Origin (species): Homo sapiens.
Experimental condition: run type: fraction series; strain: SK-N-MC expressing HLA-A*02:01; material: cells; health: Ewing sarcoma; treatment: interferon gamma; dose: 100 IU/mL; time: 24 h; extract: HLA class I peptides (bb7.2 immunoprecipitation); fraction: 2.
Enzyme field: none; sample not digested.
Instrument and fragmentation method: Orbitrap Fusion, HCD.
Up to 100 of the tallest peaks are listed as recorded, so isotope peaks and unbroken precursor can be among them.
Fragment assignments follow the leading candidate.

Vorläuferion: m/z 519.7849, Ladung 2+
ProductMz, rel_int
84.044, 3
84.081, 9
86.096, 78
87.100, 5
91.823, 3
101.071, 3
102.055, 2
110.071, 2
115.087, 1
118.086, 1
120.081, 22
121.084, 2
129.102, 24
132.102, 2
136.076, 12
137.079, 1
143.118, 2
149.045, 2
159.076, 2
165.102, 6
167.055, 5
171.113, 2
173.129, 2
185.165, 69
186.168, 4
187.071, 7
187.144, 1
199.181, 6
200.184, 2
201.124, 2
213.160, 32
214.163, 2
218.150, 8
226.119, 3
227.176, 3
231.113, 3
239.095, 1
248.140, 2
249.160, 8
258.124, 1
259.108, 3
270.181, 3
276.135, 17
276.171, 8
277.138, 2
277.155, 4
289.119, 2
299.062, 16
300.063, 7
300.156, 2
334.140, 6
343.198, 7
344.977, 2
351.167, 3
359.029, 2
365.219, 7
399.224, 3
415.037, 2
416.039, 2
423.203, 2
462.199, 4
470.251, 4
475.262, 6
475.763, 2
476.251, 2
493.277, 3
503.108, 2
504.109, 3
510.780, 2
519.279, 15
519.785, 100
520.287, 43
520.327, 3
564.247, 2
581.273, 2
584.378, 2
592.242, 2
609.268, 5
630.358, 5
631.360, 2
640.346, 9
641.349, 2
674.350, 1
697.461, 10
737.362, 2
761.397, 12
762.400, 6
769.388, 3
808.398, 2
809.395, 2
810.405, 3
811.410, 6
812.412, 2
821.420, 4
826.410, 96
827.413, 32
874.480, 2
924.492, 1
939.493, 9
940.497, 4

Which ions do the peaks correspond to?
precursor²⁺ at 519.785 | y7 at 826.410 | immonium L/I at 86.096 | a2 at 185.165 | precursor²⁺ M+1 at 520.287 | y7 M+1 at 827.413 | b2 at 213.160 | immonium F at 120.081 | int FQ at 276.135 | y5 at 640.346 | y8 at 939.493 | immonium K-NH3 at 84.081 | y2 at 218.150 | int FK at 276.171 | y3 at 365.219 | int GE at 187.071 | b8²⁺ at 475.262 | int GEF at 334.140 | immonium L/I M+1 at 87.100 | int GEFQ at 462.199 | y8 M+1 at 940.497 | a2 M+1 at 186.168 | b7 at 821.420 | y8²⁺ at 470.251 | immonium Q at 101.071 | y6 at 769.388 | immonium E-H2O at 84.044 | b4 at 399.224 | y4 at 493.277 | b3 at 270.181 | y2-NH3 at 201.124 | y5 M+1 at 641.349 | int IG at 171.113 | int GE-CO at 159.076 | b2 M+1 at 214.163 | b8²⁺ M+1 at 475.763 | y4-NH3 at 476.251 | int IGE at 300.156 | y7-H2O at 808.398 | int FQ-CO at 248.140 | int IG-CO at 143.118 | int FQ M+1 at 277.138 | y7-H2O M+1 at 809.395 | immonium E at 102.055 | precursor-H2O²⁺ at 510.780 | immonium F M+1 at 121.084 | int FQF at 423.203 | b6 at 674.350

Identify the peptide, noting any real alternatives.
VIGEFQFKA
Estimated confidence: very strong

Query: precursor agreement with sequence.
That is an error of +0.6 ppm, since the calculated m/z is 519.7846.

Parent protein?
Myoneurin (MYNN, Q9NPC7), residues 29 to 37.

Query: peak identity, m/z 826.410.
For m/z 826.410, the assignment is y7: the last 7 residues (GEFQFKA), charge 1+.